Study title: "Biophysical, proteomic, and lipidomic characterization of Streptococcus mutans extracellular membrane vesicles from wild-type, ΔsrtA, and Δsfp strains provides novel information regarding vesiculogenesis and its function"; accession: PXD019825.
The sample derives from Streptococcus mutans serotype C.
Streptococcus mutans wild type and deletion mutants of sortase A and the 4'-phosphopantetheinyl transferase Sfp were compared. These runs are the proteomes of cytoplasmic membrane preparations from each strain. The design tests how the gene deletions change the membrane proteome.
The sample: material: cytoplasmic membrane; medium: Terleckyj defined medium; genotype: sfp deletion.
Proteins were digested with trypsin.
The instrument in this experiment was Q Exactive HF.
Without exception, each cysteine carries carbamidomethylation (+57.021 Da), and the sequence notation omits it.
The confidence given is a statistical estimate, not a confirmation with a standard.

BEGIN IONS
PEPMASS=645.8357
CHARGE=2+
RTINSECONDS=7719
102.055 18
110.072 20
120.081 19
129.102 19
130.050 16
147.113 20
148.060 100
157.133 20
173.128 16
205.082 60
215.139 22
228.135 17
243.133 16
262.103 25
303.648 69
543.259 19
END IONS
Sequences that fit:
1) EISLSMAALLGGE (high)
PTMs: none | Formula: C55H95N13O20S | Theoretical neutral mass: 1289.6537 Da | Share of listed intensity explained: 58% | Bonds covered: 4 of 12 | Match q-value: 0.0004 | Precursor neutral mass: 1289.657 Da | Residues the ladder does not order: E1-I2, S3-L10
Fragment matches: 148.060: y1, 205.082: y2, 262.103: y3, 243.133: b2, 130.050: y1-H2O, 102.055: a1, 215.139: a2, 228.135: internal LGG